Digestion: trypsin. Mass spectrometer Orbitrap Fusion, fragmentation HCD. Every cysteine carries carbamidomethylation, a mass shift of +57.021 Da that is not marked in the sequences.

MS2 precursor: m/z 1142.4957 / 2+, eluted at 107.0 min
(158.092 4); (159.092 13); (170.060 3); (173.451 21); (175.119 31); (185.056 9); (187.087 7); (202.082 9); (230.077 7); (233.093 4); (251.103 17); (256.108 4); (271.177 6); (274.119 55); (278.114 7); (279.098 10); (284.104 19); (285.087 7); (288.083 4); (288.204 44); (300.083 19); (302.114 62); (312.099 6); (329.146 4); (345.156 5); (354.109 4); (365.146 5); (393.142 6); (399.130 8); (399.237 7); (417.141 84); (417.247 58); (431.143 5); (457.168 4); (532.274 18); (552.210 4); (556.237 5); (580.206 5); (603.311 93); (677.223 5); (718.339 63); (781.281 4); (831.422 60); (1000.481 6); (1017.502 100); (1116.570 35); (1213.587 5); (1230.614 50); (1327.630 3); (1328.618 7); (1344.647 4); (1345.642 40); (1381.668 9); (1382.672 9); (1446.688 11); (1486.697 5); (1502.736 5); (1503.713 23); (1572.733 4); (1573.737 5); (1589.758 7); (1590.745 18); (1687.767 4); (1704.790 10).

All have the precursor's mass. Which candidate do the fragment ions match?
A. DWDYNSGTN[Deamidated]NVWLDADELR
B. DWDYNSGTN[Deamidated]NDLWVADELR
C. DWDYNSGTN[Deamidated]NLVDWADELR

It is A, DWDYNSGTN[Deamidated]NVWLDADELR.

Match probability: 98%
Annotated peaks:
- y1, 175.119
- y2, 288.204
- y3, 417.247
- y4, 532.274
- y5, 603.311
- y6, 718.339
- y7, 831.422
- y8, 1017.502
- y9, 1116.570
- y10, 1230.614
- y11, 1345.642
- y12, 1446.688
- y13, 1503.713
- y14, 1590.745
- y15, 1704.790
- b2, 302.114
- b3, 417.141
- b4, 580.206
- b6, 781.281
- y1-NH3, 158.092
- y2-NH3, 271.177
- y3-H2O, 399.237
- y8-NH3, 1000.481
- y10-NH3, 1213.587
- y11-H2O, 1327.630
- y11-NH3, 1328.618
- y13-NH3, 1486.697
- y14-H2O, 1572.733
- y15-NH3, 1687.767
- b2-H2O, 284.104
- b3-H2O, 399.130
- b5-NH3, 677.223
- a2, 274.119
- a4, 552.210
- internal-NS, 202.082
- internal-N[Deamidated]N, 230.077
- internal-DY-CO, 251.103
- internal-YN, 278.114
- internal-DY, 279.098
- internal-N[Deamidated]NV, 329.146
- internal-YNS, 365.146
- internal-DYN, 393.142
- internal-DADE, 431.143
- imm(W), 159.092
- y14-H2O iso1, 1573.737